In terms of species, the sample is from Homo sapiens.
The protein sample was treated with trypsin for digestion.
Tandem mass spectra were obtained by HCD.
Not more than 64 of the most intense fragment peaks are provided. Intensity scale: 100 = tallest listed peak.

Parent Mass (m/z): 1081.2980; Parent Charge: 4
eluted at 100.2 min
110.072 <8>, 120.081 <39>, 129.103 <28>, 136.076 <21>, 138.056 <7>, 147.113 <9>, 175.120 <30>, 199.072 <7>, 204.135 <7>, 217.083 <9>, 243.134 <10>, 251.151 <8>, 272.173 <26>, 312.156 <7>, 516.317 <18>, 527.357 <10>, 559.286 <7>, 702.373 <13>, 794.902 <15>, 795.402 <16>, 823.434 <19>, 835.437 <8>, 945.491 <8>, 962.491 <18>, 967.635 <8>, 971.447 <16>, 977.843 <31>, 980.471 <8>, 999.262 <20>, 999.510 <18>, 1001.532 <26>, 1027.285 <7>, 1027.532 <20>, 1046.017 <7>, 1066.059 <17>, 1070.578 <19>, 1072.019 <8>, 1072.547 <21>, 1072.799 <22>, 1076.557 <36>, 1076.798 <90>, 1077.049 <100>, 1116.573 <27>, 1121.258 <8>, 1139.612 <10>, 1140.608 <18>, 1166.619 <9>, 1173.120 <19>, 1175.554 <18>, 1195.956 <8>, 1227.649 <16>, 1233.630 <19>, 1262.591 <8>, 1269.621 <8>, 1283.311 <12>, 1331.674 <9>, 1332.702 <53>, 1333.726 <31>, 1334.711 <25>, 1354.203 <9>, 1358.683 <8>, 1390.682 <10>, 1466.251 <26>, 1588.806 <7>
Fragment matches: 175.120 [y1 +R] | 516.317 [y4 +EVI] | 702.373 [y12++] | 823.434 [y14++ +IE] | 1001.532 [y17++ +LDK] | 1066.059 [y18++ +E] | 1173.120 [y20++ +LT] | 945.491 [y25+++] | 1466.251 [y26++ +P] | 977.843 [y26+++] | 217.083 [b2 +ES] | 1175.554 [b10] | 1262.591 [b11 +S] | 1390.682 [b12 +K] | 199.072 [b2-H2O] | 312.156 [b3-H2O] | 980.471 [b18-NH3++] | 1076.557 [prec-H2O++++] | 1076.798 [prec-NH3++++] | 243.134 [internal-EL] | 110.072 [immonium H] | 120.081 [immonium F] | 1077.049 [prec-NH3++++ isotope]
Best match: ESIFFNSHNVSKPESSSVLTELDKIEGVFERPSDEVIR selected as M+1
Estimated confidence: probable, 90%
Other possibilities: none
Backbone bonds with an ion: 12 of 37
Precursor neutral mass: 4321.163 Da (M+1 peak)